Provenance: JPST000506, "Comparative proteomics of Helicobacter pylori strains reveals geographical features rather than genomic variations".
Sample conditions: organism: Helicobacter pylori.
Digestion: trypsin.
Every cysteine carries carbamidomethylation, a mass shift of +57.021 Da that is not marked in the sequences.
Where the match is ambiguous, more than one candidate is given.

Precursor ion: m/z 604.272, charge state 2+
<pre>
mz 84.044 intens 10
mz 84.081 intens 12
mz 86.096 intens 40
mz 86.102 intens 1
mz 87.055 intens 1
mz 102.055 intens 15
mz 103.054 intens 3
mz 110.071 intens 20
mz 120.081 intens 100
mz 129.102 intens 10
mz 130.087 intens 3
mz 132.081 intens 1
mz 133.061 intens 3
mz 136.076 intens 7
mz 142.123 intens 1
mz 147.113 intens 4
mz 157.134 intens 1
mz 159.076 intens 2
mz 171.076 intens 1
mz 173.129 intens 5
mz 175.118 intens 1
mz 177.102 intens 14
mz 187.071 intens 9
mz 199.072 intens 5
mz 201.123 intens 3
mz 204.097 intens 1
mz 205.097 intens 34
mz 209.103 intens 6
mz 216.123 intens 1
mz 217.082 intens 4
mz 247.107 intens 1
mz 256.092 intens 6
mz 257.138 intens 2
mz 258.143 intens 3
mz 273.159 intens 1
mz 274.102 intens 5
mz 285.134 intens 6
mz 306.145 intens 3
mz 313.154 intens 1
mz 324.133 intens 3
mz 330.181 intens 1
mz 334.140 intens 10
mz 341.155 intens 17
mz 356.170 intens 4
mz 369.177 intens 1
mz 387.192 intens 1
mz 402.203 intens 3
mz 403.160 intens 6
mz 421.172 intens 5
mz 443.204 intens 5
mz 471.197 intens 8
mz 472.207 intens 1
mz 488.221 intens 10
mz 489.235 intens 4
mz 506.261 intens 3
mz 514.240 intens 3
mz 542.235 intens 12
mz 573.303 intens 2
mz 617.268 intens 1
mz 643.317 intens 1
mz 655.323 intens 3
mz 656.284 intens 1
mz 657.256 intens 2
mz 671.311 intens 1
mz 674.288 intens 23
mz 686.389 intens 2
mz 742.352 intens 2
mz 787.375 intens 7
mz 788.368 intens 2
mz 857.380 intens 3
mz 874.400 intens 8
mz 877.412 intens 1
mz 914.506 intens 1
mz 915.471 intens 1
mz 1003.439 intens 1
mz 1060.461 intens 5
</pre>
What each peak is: 120.081 imm(F) | 86.096 imm(L/I) | 205.097 b2 | 674.288 y6 | 110.071 imm(H) | 341.155 y3 | 102.055 imm(E) | 177.102 a2 | 334.140 b3 | 84.044 imm(E-H2O) | 488.221 y4 | 187.071 y2-NH3 | 471.197 y4-NH3 | 874.400 y8 | 787.375 y7 | 209.103 HA internal | 285.134 FH internal | 256.092 GES-H2O internal | 403.160 b4-H2O | 421.172 b4 | 173.129 SI-CO internal | 274.102 GES internal | 199.072 ES-H2O internal | 1060.461 y10 | 217.082 ES internal | 356.170 FHA internal | 201.123 SI internal | 306.145 a3 | 324.133 y3-NH3 | 258.143 SIG internal | 857.380 y8-NH3 | 133.061 y1 | 657.256 y6-NH3 | 257.138 FH-CO internal | 617.268 y5 | 656.284 y6-H2O | 87.055 imm(N) | 204.097 y2 | 1003.439 y9
Plausible peptides:
1. FGESIGEFHAN	0.99
Modified residues: none
Chemical formula: C54H74N14O18
Calculated monoisotopic mass: 1206.5306 Da
Source protein: Phosphatidylserine decarboxylase proenzyme (psd, O25911)
Residues: 257-267
Measured neutral mass: 1206.529 Da
Residues whose order the peaks leave open: none